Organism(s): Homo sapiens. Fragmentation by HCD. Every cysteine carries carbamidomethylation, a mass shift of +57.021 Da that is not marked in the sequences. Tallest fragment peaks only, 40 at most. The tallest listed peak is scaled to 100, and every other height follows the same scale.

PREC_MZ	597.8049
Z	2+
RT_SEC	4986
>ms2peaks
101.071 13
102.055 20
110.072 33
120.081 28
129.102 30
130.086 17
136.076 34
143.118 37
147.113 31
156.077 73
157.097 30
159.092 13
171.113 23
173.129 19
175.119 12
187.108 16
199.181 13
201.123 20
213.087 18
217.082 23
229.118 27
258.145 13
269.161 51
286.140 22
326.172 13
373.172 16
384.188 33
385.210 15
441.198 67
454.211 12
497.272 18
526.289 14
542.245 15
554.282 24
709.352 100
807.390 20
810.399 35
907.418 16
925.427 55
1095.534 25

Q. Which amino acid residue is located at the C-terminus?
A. H (histidine).

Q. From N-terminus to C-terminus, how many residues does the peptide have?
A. 11 residues in total.

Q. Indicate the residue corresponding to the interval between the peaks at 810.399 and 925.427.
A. Taking the difference yields 115.028, in agreement with aspartate (D), residue mass 115.027.

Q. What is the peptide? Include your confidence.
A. VGIDTPDIDIH
ID confidence: 0.99
Could also be: none close

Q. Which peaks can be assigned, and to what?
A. 709.352 = y6; 156.077 = y1; 441.198 = int(PDID); 925.427 = y8; 269.161 = y2; 143.118 = int(GI-CO); 810.399 = y7; 110.072 = immonium H; 384.188 = y3; 129.102 = a2; 157.097 = b2; 229.118 = int(ID); 1095.534 = y10; 554.282 = int(PDIDI); 217.082 = int(DT); 171.113 = int(GI); 286.140 = int(GID); 201.123 = int(ID-CO); 497.272 = y4; 213.087 = int(PD); 907.418 = y8-H2O; 385.210 = b4; 326.172 = int(PDI); 454.211 = y8-H2O++

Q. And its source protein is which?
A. Neuroblast differentiation-associated protein AHNAK (AHNAK, Q09666), residues 4560 to 4570.

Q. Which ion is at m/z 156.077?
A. m/z: 156.077 | Ion: y1 | Description: the last residue (H), charge 1+